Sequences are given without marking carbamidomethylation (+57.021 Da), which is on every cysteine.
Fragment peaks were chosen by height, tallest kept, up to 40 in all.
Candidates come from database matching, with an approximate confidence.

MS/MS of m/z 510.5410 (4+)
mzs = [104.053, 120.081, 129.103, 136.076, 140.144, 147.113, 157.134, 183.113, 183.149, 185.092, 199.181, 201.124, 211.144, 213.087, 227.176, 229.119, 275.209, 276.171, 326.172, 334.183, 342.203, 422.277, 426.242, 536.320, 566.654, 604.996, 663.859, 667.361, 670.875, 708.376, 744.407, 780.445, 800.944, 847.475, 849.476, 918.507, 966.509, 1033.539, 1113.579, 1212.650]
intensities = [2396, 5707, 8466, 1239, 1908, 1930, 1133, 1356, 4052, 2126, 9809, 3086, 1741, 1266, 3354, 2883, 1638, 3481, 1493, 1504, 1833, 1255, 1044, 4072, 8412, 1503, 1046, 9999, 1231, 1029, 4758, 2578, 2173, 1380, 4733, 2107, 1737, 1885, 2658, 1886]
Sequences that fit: {"ILDPIFKVFDAIMNFKK": "99%"}
PTMs: none
From protein: Elongation factor 2 (EEF2, P13639)
Neutral mass: 2038.135 Da
Order not fixed by the main ion series: none
Fragment matches: 104.053 (immonium M), 120.081 (immonium F), 129.103 (y1-H2O), 147.113 (y1), 183.149 (internal-PI-CO), 185.092 (internal-DP-CO), 199.181 (a2), 201.124 (internal-LD-CO), 211.144 (internal-PI), 213.087 (internal-DP), 227.176 (b2), 229.119 (internal-LD), 275.209 (y2), 276.171 (internal-FK), 326.172 (internal-LDP), 334.183 (y5^2+), 342.203 (b3), 422.277 (y3), 426.242 (y7^2+), 536.320 (y4), 566.654 (y14^3+), 604.996 (y15^3+), 667.361 (y5), 670.875 (y11^2+), 744.407 (y12^2+), 780.445 (y6), 800.944 (y13^2+), 849.476 (y14^2+), 966.509 (y8), 1113.579 (y9), 1212.650 (y10)

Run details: Sample from Homo sapiens. Conditions of this sample: extract: K-GG peptide immunoprecipitation. Fragmented using HCD.